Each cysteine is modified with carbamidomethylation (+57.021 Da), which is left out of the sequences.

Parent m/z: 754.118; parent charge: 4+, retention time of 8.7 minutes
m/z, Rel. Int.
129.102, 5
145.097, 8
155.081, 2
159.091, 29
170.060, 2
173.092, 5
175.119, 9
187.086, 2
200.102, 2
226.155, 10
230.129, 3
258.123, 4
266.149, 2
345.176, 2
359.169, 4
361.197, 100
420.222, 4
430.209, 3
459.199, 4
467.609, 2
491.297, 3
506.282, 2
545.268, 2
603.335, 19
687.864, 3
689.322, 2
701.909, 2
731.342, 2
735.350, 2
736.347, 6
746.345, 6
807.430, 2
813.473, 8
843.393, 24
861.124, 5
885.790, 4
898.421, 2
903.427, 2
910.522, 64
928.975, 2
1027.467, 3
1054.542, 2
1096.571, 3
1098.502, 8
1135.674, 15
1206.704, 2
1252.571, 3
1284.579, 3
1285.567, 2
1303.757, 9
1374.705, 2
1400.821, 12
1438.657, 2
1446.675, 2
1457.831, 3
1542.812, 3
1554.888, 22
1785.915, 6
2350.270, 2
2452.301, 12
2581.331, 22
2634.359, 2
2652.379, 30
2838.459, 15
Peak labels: y1 +R 175.119 | y7 689.322 | y8 +G 746.345 | y9 +P 843.393 | b2 +AQ 200.102 | b14 1374.705 | b14²⁺ 687.864 | b16 +PA 1542.812 | b17²⁺ +A 807.430 | b19 +GD 1785.915 | b20²⁺ +A 928.975 | b10-NH3²⁺ 506.282
Match: AQVLATIHGHAGAFPAAGDAGEGAPGGGSSPER
Conf.: highly likely, 90%
Molecular formula: C128H197N41O44 | Calculated mass: 3012.4438 Da | Explained intensity: 11% | Bond coverage: 10 of 32 | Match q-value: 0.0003 | Residues whose order the peaks leave open: A1-Q2, V3-F14, P15-A16, G18-D19, G21-A24, G27-E32

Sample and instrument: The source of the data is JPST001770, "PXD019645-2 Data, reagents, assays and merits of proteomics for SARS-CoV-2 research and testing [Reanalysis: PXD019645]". The enzyme used for digestion was trypsin. The experiment used Orbitrap Fusion Lumos as its mass spectrometer.